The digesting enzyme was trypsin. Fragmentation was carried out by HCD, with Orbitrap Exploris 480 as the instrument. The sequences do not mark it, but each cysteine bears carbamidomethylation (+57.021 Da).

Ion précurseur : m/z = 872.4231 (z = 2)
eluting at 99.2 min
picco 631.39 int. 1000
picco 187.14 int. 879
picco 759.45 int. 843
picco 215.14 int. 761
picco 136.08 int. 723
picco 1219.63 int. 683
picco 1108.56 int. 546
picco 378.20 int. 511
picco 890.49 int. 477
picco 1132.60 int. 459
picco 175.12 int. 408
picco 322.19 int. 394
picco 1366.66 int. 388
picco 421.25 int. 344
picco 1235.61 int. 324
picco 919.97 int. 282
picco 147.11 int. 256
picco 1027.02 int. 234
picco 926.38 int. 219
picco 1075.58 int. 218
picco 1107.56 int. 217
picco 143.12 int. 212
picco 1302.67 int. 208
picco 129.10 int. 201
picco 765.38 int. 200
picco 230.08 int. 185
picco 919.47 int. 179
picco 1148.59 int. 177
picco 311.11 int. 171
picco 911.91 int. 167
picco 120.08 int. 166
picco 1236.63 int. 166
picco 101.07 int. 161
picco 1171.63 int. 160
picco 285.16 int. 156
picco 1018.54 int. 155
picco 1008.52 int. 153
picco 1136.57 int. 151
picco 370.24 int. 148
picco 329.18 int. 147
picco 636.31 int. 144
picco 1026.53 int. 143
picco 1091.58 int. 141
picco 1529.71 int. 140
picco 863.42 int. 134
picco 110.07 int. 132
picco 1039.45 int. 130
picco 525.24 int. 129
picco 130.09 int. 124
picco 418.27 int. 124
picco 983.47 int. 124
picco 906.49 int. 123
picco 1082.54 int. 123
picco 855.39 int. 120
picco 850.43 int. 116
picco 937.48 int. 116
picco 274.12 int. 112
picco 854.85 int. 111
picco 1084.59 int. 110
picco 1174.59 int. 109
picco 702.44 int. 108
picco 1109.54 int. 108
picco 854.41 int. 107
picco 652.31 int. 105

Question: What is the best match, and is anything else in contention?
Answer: TLYM[+15.9949]SGGQMGAPIVFR
How sure: 90%
Alternatives: none

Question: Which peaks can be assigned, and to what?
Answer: {"175.12": "y1", "322.19": "y2", "421.25": "y3", "631.39": "y5", "702.44": "y6", "759.45": "y7", "890.49": "y8", "1018.54": "y9", "1075.58": "y10", "1132.60": "y11", "1219.63": "y12", "1366.66": "y13", "1529.71": "y14", "765.38": "y14++", "215.14": "b2", "378.20": "b3", "525.24": "b4", "1302.67": "y13-CH4SO", "187.14": "a2", "863.42": "precursor-H2O++", "311.11": "int YM[+15.9949]", "101.07": "immonium Q", "120.08": "immonium F", "136.08": "immonium Y"}

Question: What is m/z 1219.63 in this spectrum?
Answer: m/z 1219.63 is labelled y12, which refers to the last 12 residues (SGGQMGAPIVFR), charge 1+.

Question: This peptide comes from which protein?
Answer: Pyruvate dehydrogenase E1 component subunit beta (pdhB, Q1MH33, Rhizobium johnstonii), residues 238 to 253 (shared; other genes: 13).

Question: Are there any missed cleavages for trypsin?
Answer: Count: 0.